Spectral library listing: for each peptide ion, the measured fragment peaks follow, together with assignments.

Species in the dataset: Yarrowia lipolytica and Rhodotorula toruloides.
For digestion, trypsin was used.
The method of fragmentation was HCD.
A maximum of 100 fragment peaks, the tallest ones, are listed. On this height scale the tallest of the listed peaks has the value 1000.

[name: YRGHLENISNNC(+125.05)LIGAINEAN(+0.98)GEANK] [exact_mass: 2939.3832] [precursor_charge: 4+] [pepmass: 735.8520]
m/e	Relative	label
129.101	37	y_1-H2O
147.112	29	y_1
178.315	54
201.068	127
226.080	41	internal EN-H2O
228.133	59	internal NI
242.149	40	internal IGA
244.091	105	internal EN
261.153	51	y_2
332.191	69	y_3
343.161	35
433.545	51	b_11³⁺
435.713	89	b_7²⁺
450.872	30
456.193	31	internal NC(+125.05)L
456.551	131
461.233	35	y_4
474.205	41	y_9²⁺
478.258	47
485.233	35
488.882	24
492.255	116	b_8²⁺
494.241	60
494.561	53
500.232	137
509.564	204	b_12³⁺
518.256	154	y_5
526.765	42	b_9-H2O²⁺
530.746	40	y_10²⁺
531.281	28
532.245	28
535.770	55	b_9²⁺
547.260	77	b_13³⁺
583.788	52	b_10-H2O²⁺
584.952	62	b_14³⁺
592.794	69	b_10²⁺
598.290	24
603.960	90	b_15³⁺
627.326	47
627.638	27	b_16³⁺
633.283	436	y_6
635.818	29
641.302	52	b_11-NH3²⁺
649.814	480	b_11²⁺
675.814	36
684.325	262
704.320	498	y_7
726.865	44
740.685	52
740.864	145
741.339	57
746.363	77	b_19³⁺
749.846	234
754.835	46	b_12-H2O²⁺
755.332	111	b_12-NH3²⁺
756.372	40	b_6
763.843	994	b_12²⁺
797.877	60
806.388	208
811.874	112	b_13-NH3²⁺
815.355	48	y_8-H2O
820.385	1000	b_13²⁺
833.365	203	y_8
848.900	28
862.934	70
868.417	47	b_14-NH3²⁺
870.422	53	b_7
876.927	324	b_14²⁺
884.416	55
896.441	27	b_15-H2O²⁺
896.925	83	b_15-NH3²⁺
905.438	718	b_15²⁺
915.432	30
926.957	88
929.393	29	y_9-H2O
930.381	112	y_9-NH3
931.396	24
931.952	33	b_16-H2O²⁺
932.445	82	b_16-NH3²⁺
940.956	990	b_16²⁺
943.559	49
947.405	658	y_9
958.372	59
983.503	140	b_8
997.497	117	b_17²⁺
1028.476	51
1029.471	79
1043.462	53	y_10-NH3
1054.522	102	b_18²⁺
1060.490	175	y_10
1070.537	34	b_9
1119.043	52	b_19²⁺
1128.546	31
1131.527	62	y_11
1154.543	34
1171.523	133	y_12-NH3
1184.581	36	b_10
1188.550	358	y_12
1284.581	25
1301.631	97	y_13
//
Posterior probability: 99%

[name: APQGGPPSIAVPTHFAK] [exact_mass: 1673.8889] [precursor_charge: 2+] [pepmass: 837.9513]
m/e	Relative	label
110.070	80	imm. H
120.080	54	imm. F
124.842	51
136.739	57
141.102	105	a_2
169.097	76	b_2
178.312	228
178.331	127
185.090	63
218.150	99	y_2
226.118	212
271.624	76
279.141	73	b_3-H2O
297.152	84	b_3
354.179	149	b_4
365.216	199	y_3
372.022	73
394.164	82
411.198	236	b_5
502.280	97	y_4
503.270	97
565.330	84
632.858	233	y_12²⁺
633.357	827
656.347	116
700.377	772	y_6
715.868	99
729.878	158
745.895	177
754.404	137
765.399	193
799.446	128	y_7
800.447	134
802.936	1000
805.420	100	b_9
806.430	101	b_9 isotope
829.447	342	p-NH3²⁺
870.486	272	y_8
975.520	271	b_11
976.530	356
984.579	112
1168.656	193
1264.699	236	y_12
1265.711	814
1321.720	107	y_13
1322.723	324
1379.753	557
1507.804	150
//
Posterior probability: 99%

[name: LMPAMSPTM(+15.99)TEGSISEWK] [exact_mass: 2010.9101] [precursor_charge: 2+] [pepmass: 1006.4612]
m/e	Relative	label
119.092	16
130.085	20	y_1-NH3
141.101	63
147.112	38	y_1
152.869	19
159.091	37	imm. W
169.096	130
169.132	88
178.308	40
178.327	81
197.789	19
198.842	20
217.135	105	a_2
232.076	23
245.130	44	b_2
259.809	24
300.136	118	internal MPA
306.027	21
333.191	81	y_2
369.158	58
387.168	128	internal PAMS
413.219	55	b_4
414.229	26
490.203	27
549.265	63	y_4
599.887	23
631.296	35	b_6
637.255	21
686.055	23
691.316	45	y_12²⁺
691.818	85
734.835	28	y_13²⁺
735.337	61
806.408	37	y_7
852.391	58
852.902	148
875.892	124	y_16-NH3²⁺
884.398	145	y_16²⁺
884.899	1000
885.098	37
950.426	37
981.028	28
1036.497	32	y_9
1037.485	39
1317.615	51
1318.635	108
1381.630	144	y_12
1382.628	322
1404.662	33	y_13-CH4SO
1405.673	60
1436.631	25
1468.680	72	y_13
1469.657	198
1600.688	63
1768.788	36
//
Posterior probability: 95%